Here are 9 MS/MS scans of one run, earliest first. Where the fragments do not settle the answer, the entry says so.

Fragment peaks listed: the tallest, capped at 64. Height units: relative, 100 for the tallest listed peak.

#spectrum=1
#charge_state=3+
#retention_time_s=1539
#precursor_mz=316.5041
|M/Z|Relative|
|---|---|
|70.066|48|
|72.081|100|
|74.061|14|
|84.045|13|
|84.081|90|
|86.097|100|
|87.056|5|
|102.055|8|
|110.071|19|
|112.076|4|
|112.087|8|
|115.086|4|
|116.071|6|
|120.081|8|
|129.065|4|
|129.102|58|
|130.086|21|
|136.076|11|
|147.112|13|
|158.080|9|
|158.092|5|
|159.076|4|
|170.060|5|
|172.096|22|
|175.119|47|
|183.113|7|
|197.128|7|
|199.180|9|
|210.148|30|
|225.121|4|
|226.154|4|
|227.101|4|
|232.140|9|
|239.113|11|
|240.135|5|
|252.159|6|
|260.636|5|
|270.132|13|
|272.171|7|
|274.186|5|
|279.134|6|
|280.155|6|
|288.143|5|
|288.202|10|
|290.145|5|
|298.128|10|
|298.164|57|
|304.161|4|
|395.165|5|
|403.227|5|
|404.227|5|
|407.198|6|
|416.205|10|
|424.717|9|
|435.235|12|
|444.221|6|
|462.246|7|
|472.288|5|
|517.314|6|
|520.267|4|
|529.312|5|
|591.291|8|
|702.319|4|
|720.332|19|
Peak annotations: y1 at 175.119, y2 at 288.202, y3 at 462.246, y4 at 591.291, y5 at 720.332, y6++ at 424.717, y1-NH3 at 158.092, y5-H2O at 702.319, y6-NH3++ at 416.205, imm V at 72.081, imm E-H2O at 84.045, imm K-NH3 at 84.081, imm L/I at 86.097, imm E at 102.055, imm R-NH3 at 112.087
Putative IDs:
  VKEEC[Propionamide]LR (confidence 90%)
Calculated mass: 946.4906 Da
Cleavages seen: 6 of 6
Source protein: Little elongation complex subunit 1 (Ice1, E9Q286)
Measured neutral mass: 946.490 Da
Order not fixed by the main ion series: none

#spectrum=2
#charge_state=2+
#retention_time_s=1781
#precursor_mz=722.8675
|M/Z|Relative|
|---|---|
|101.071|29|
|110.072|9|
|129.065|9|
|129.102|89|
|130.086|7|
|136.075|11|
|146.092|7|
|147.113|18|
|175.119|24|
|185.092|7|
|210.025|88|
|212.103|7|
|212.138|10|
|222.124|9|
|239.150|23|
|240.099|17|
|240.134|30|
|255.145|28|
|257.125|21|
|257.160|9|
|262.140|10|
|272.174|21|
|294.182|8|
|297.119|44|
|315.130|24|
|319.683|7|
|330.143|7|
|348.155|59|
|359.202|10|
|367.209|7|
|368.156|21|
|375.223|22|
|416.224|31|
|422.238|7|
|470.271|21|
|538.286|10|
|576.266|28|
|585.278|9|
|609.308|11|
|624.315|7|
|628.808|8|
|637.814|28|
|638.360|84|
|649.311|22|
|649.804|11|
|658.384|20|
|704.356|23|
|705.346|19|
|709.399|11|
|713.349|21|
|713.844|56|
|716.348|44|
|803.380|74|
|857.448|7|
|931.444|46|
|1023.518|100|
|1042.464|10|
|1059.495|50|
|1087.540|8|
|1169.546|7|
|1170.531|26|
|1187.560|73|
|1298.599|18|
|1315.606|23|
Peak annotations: y1 at 175.119, y2 at 272.174, y3 at 359.202, y4 at 416.224, y7 at 716.348, y8 at 803.380, y9 at 931.444, y10 at 1059.495, y11 at 1187.560, y12 at 1315.606, b2 at 257.160, y2-NH3 at 255.145, y5-NH3 at 585.278, y10-NH3 at 1042.464, y11-H2O at 1169.546, y11-NH3 at 1170.531, y12-NH3 at 1298.599, y12-H2O++ at 649.311, y12-NH3++ at 649.804, b2-H2O at 239.150, b2-NH3 at 240.134, b3-H2O at 367.209, b5-NH3 at 624.315, parent-H2O++ at 713.349, parent-NH3++ at 713.844, int SP at 185.092, int QQ at 257.125, int QSGG at 330.143, imm Q at 101.071
Putative IDs:
  KQQQQSGGWGSPR with an M+1 precursor (confidence 90%)
Calculated mass: 1442.7015 Da
Cleavages seen: 10 of 12
Measured neutral mass: 1443.720 Da (M+1 peak)
Order not fixed by the main ion series: G7-W9

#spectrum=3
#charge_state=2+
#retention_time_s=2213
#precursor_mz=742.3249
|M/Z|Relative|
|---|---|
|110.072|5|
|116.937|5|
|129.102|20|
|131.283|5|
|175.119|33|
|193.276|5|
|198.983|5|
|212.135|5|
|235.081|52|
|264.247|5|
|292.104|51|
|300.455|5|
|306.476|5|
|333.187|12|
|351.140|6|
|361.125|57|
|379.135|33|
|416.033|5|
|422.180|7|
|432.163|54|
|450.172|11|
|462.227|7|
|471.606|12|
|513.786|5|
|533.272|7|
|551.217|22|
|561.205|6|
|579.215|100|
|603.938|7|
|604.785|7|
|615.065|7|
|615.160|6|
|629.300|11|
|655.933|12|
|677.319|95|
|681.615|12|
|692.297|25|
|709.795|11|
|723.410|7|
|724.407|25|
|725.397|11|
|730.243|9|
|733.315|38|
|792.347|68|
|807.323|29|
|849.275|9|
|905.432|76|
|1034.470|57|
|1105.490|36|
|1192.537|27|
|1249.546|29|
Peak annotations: y1 at 175.119, y3 at 333.187, y4 at 462.227, y5 at 533.272, y7 at 677.319, y8 at 792.347, y9 at 905.432, y10 at 1034.470, y12 at 1192.537, y13 at 1249.546, b2 at 235.081, b3 at 292.104, b4 at 379.135, b5 at 450.172, b6 at 579.215, b7 at 692.297, b8 at 807.323, b4-H2O at 361.125, b5-H2O at 432.163, b6-H2O at 561.205, a4 at 351.140, a5 at 422.180, a6 at 551.217, parent-H2O++ at 733.315, imm H at 110.072
Putative IDs:
  HN[Ammonia-loss]GSAELDGSAESAR (confidence 75%)
  something else (confidence 25%)
Measured neutral mass: 1482.635 Da

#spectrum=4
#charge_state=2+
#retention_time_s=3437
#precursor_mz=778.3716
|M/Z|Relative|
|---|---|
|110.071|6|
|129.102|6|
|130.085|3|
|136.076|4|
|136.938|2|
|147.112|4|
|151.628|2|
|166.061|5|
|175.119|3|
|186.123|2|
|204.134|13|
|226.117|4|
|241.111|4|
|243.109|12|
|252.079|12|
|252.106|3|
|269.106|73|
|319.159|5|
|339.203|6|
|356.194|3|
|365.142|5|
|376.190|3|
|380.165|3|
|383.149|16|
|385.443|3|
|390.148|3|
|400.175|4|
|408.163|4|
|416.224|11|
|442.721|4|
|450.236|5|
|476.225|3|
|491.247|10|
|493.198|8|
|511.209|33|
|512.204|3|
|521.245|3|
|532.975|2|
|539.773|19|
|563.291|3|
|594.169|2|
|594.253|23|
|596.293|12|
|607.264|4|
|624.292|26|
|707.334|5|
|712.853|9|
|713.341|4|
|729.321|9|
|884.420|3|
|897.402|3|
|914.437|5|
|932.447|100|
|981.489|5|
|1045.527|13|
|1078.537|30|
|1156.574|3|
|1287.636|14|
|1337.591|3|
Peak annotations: y1 at 147.112, y2 at 204.134, y3 at 319.159, y4 at 493.198, y5 at 594.253, y6 at 707.334, y8 at 932.447, y9 at 1045.527, y11 at 1287.636, y12++ at 712.853, b2 at 269.106, b3 at 383.149, b4 at 511.209, b5 at 624.292, y1-H2O at 129.102, y1-NH3 at 130.085, y2-H2O at 186.123, y8-H2O at 914.437, y10-NH3 at 1156.574, b3-H2O at 365.142, b5-NH3 at 607.264, a2 at 241.111, a5 at 596.293, int PQ at 226.117, int NQ at 243.109, int QIP at 339.203, int NQI at 356.194, int HNQ at 380.165, int PQITC[Propionamide]D at 729.321, imm H at 110.071
Putative IDs:
  MHNQIPQITC[Propionamide]DGK (confidence 75%)
  something else (confidence 25%)
Measured neutral mass: 1554.729 Da

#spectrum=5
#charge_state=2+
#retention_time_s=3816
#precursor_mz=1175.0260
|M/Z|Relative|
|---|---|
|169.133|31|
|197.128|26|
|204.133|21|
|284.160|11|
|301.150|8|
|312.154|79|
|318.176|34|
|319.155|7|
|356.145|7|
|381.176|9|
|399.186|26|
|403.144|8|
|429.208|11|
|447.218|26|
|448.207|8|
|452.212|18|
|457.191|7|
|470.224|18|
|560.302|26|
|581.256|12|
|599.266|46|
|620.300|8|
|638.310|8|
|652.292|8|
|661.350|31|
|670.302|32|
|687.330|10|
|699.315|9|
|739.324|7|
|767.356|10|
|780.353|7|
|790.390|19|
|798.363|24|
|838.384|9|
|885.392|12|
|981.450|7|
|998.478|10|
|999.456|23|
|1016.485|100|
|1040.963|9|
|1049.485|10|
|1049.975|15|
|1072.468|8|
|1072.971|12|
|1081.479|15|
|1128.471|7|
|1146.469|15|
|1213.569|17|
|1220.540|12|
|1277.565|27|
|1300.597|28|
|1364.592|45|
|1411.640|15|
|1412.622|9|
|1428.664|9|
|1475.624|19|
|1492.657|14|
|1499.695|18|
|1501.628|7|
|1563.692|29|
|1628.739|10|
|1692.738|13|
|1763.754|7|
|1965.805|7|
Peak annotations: y2 at 204.133, y3 at 318.176, y4 at 447.218, y5 at 560.302, y6 at 661.350, y7 at 790.390, y9 at 1016.485, y11 at 1220.540, y12 at 1277.565, y13 at 1364.592, y14 at 1492.657, y15 at 1563.692, y16 at 1692.738, y17 at 1763.754, y21++ at 1081.479, b3 at 284.160, y3-NH3 at 301.150, y4-H2O at 429.208, y9-H2O at 998.478, y9-NH3 at 999.456, y12-CH4SO at 1213.569, y13-CH4SO at 1300.597, y14-CH4SO at 1428.664, y14-NH3 at 1475.624, y15-CH4SO at 1499.695, y16-CH4SO at 1628.739, y21-CH4SO++ at 1049.485, y21-H2O++ at 1072.468, y21-NH3++ at 1072.971, b7-H2O at 638.310, b8-H2O at 767.356, b9-H2O at 838.384, int VP-CO at 169.133, int VP at 197.128, int PVD at 312.154, int PEE at 356.145, int PVDS at 399.186, int DSAE at 403.144, int PEET at 457.191, int PVDSA at 470.224, int PVDSAE at 599.266, int PEETLE at 699.315
Putative IDs:
  SVPVDSAEAQSGGM[Oxidation]PEETLENGK with an M+1 precursor (confidence 90%)
Calculated mass: 2347.0485 Da
Cleavages seen: 16 of 22
Source protein: ATP-dependent RNA helicase DDX18 (Ddx18, Q8K363)
Measured neutral mass: 2348.037 Da (M+1 peak)
Order not fixed by the main ion series: S1-V2, V4-S6, G13-M14, P15-E16, G22-K23

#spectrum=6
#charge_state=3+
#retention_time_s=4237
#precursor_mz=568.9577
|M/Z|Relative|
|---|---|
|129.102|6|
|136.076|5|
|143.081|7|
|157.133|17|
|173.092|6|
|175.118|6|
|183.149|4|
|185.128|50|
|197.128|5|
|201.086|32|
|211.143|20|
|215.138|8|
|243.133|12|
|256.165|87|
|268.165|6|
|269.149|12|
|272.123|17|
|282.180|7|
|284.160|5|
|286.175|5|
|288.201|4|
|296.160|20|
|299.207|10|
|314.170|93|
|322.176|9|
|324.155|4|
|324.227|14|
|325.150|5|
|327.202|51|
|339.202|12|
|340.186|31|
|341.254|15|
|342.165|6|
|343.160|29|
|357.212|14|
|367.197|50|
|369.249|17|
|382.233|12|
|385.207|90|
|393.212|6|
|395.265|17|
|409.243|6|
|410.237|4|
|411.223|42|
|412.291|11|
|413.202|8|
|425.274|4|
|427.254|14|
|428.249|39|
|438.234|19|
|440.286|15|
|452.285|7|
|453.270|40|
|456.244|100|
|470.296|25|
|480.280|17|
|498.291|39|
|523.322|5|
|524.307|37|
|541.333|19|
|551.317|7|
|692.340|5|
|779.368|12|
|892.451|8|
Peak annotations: y1 at 175.118, y2 at 288.201, y5 at 692.340, y6 at 779.368, y7 at 892.451, b2 at 201.086, a2 at 173.092
Putative IDs:
  AEKDQLQLSC[Propionamide]TELR (confidence 40%)
  something else (confidence 60%)
Measured neutral mass: 1703.851 Da

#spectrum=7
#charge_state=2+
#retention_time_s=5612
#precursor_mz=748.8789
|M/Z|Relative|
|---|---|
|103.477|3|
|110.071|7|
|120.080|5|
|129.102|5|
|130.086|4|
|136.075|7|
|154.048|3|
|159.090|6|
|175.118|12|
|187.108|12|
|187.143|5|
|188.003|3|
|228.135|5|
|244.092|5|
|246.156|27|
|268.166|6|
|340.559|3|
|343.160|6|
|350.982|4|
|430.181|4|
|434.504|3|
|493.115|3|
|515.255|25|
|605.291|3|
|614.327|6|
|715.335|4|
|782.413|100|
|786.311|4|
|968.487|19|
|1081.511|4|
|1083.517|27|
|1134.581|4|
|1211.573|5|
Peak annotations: y1 at 175.118, y2 at 246.156, y5 at 515.255, y6 at 614.327, y8 at 782.413, y9 at 968.487, y10 at 1083.517, y11 at 1211.573, b2 at 187.108, b6 at 715.335, b3-H2O at 268.166, int VQ at 228.135, int QD at 244.092, int VQD at 343.160, imm W at 159.090
Putative IDs:
  VSVQDWPAVGPDAR (confidence 99%)
Calculated mass: 1495.7419 Da
Cleavages seen: 9 of 13
Source protein: BMP-2-inducible protein kinase (Bmp2k, Q91Z96)
Measured neutral mass: 1495.743 Da
Order not fixed by the main ion series: V1-S2, P7-A8, G10-D12

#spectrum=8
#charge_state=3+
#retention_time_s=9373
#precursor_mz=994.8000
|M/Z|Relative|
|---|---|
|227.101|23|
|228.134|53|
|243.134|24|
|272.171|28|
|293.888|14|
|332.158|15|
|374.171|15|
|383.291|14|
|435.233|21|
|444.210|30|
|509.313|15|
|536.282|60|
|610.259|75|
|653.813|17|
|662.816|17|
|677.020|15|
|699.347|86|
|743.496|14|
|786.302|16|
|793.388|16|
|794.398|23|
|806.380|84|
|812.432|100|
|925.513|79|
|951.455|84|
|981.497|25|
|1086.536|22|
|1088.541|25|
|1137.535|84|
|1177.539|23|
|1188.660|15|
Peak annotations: y5 at 610.259, y7 at 806.380, y10 at 1137.535, b8 at 793.388, b10 at 951.455, b12 at 1177.539, b13++ at 662.816, b13-H2O++ at 653.813, int SFP at 332.158, int PEF at 374.171
Putative IDs:
  ATGPHDTLGTPEFLSSSFPFSPVGNLC[Trioxidation]R (confidence 35%)
  something else (confidence 65%)
Measured neutral mass: 2981.378 Da

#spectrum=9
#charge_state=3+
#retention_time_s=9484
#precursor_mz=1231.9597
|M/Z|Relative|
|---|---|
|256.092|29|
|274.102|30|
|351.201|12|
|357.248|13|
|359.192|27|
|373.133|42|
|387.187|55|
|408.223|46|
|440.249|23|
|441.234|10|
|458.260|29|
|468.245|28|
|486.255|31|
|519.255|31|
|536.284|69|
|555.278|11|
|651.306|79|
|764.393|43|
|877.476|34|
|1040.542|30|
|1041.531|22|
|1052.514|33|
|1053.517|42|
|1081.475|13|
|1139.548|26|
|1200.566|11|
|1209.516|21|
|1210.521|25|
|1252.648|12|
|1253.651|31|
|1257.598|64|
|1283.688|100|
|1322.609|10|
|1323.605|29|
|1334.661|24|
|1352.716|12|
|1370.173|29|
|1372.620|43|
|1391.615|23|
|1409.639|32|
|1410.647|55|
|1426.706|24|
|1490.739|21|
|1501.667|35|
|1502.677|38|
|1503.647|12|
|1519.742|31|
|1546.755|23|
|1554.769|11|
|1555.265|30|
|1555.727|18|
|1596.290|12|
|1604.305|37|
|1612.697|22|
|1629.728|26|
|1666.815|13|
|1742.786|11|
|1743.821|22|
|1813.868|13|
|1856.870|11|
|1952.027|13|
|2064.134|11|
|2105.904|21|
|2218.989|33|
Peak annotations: y3 at 351.201, y4 at 408.223, y5 at 536.284, y6 at 651.306, y7 at 764.393, y8 at 877.476, y9 at 1040.542, y10 at 1200.566, y11 at 1257.598, y12 at 1372.620, y13 at 1501.667, y14 at 1629.728, y15 at 1742.786, y26++ at 1490.739, y27++ at 1554.769, y28++ at 1604.305, b3 at 274.102, b4 at 387.187, b5 at 486.255, b12 at 1283.688, b19 at 2064.134, y5-NH3 at 519.255, y14-NH3 at 1612.697, b3-H2O at 256.092, b5-H2O at 468.245, a4 at 359.192, a5 at 458.260, int QED at 373.133, int PLTQ at 440.249, int PLTQD at 555.278, y13 13C at 1502.677, y27++ 13C at 1555.265
Putative IDs:
  GTDLVVQELATRPLTQDLLQEDGC[Carbamidomethyl]YLLDQGGFK with an M+1 precursor (confidence 95%)
Calculated mass: 3691.8403 Da
Cleavages seen: 19 of 32
Source protein: Villin-like protein (Vill, Q91YD6)
Measured neutral mass: 3692.857 Da (M+1 peak)
Order not fixed by the main ion series: G1-D3, E8-R12, P13-L18, G31-K33

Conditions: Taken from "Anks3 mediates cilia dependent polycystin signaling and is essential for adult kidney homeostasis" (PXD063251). The sample was prepared from Mus musculus. The study asks how Anks3 mediates cilia-dependent polycystin signaling in the kidney. Anks3 was immunoprecipitated from primary kidney cell cultures of an inducible Pkd1 conditional mouse line, with (Pkd1 knockout) or without (wild type) in vitro doxycycline induction, three mice each. The Anks3 interactors and phosphorylation changes were compared by label-free proteomics. Experimental condition: strain: Pkd1 flox/flox; Pax8rtTA; TetOCre; material: primary kidney cell culture; extract: anti-Anks3 immunoprecipitate, 75 kDa gel band. Proteins were digested with trypsin. The experiment used Q Exactive Plus as its mass spectrometer.